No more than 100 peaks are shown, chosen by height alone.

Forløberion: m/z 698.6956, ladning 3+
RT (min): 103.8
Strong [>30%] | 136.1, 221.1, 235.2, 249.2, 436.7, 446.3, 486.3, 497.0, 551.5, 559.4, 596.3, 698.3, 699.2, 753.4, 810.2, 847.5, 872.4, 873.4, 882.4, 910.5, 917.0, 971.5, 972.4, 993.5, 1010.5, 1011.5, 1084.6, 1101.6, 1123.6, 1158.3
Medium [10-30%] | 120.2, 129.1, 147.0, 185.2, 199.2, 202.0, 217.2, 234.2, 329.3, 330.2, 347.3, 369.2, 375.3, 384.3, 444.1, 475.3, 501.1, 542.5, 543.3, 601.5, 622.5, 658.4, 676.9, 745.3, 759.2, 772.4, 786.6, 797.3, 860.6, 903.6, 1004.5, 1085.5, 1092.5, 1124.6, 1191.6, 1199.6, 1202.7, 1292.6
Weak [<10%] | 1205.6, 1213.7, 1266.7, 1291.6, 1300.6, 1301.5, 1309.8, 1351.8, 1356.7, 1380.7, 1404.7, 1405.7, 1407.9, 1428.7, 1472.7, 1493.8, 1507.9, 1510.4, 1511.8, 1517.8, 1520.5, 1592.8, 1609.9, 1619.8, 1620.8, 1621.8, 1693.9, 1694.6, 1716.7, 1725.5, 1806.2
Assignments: 147.0 y1, 234.2 y2, 347.3 y3, 475.3 y4, 622.5 y5, 753.4 y6, 882.4 y7, 1010.5 y8, 1123.6 y9, 1351.8 y11, 136.1 b2++, 249.2 b4++, 596.3 b5, 872.4 b7, 436.7 b7++, 971.5 b8, 486.3 b8++, 1084.6 b9, 1472.7 b12, 1619.8 b13, 810.2 b13++, 129.1 y1-H2O, 217.2 y2-NH3, 329.3 y3-H2O, 1205.6 y10-NH3, 903.6 y15-H2O++, 120.2 imm(F), 873.4 b7 M+1, 972.4 b8 M+1, 1011.5 y8 M+1, 1085.5 b9 M+1, 1124.6 y9 M+1, 1620.8 b13 M+1
Sequence: NRPEVFEVIQEMFQISK, 0.99
Calculated mass: 2093.0616 Da; Mass error: +1.6 ppm; Explained intensity: 46%; Bonds covered: 14 of 16; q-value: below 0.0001; Taxon: Mus musculus; Precursor neutral mass: 2093.065 Da; Order not fixed by the main ion series: N1-R2, P3-E4

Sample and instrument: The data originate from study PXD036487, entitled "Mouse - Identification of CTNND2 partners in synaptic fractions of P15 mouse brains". In terms of species, the sample is from Mus musculus. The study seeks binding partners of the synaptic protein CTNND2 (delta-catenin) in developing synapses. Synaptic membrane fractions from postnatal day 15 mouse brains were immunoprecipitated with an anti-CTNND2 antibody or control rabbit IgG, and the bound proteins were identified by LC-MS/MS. Sample conditions: strain: Swiss; material: brain synaptic membrane fraction; time: postnatal day 15. Protein digestion was performed with trypsin. Fragment spectra were generated by HCD and measured on Orbitrap Fusion. Expect fragment mass errors of up to 0.5 m/z.